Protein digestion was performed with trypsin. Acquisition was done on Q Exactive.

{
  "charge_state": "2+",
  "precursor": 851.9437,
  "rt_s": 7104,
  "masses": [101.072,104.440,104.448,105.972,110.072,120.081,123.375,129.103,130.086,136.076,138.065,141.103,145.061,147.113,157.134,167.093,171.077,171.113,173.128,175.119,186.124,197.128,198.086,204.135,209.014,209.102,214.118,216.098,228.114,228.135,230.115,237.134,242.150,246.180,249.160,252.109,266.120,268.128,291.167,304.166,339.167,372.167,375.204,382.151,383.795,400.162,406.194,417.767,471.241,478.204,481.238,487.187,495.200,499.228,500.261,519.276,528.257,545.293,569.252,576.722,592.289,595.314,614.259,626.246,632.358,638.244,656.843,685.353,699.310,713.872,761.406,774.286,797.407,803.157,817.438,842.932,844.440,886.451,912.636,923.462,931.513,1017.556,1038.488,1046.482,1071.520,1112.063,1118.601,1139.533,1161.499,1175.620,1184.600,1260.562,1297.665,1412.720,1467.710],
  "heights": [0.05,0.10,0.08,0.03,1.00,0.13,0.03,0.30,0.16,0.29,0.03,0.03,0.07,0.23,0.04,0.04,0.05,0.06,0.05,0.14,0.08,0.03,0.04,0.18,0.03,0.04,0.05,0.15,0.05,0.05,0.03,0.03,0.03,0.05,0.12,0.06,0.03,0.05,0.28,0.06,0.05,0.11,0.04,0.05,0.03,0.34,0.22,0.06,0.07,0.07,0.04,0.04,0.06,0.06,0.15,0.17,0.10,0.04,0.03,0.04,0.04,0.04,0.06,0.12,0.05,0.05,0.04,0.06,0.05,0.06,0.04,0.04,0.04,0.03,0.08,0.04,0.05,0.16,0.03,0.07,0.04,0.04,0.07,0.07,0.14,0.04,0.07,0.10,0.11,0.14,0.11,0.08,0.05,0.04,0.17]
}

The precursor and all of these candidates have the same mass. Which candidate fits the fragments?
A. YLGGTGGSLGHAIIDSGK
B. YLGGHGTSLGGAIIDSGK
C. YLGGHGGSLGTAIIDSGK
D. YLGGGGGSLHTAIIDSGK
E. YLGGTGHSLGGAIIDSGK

B

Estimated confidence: 99%
Peak annotations: H immonium at 110.072 | y1-H2O at 129.103 | y1-NH3 at 130.086 | Y immonium at 136.076 | internal SG at 145.061 | y1 at 147.113 | internal LG at 171.113 | y2-H2O at 186.124 | y2 at 204.135 | internal LGG at 228.135 | internal GAI at 242.150 | a2 at 249.160 | internal GGH at 252.109 | y3 at 291.167 | y4 at 406.194 | a5 at 500.261 | y5 at 519.276 | b5 at 528.257 | y6 at 632.358 | y14²⁺ at 656.843 | y15²⁺ at 685.353 | y16²⁺ at 713.872 | y17-H2O²⁺ at 761.406 | y9 at 817.438 | parent-H2O²⁺ at 842.932 | b9 at 886.451 | y11 at 1017.556 | b12 at 1071.520 | y12 at 1118.601 | y13 at 1175.620 | b13 at 1184.600 | b14 at 1297.665 | b15 at 1412.720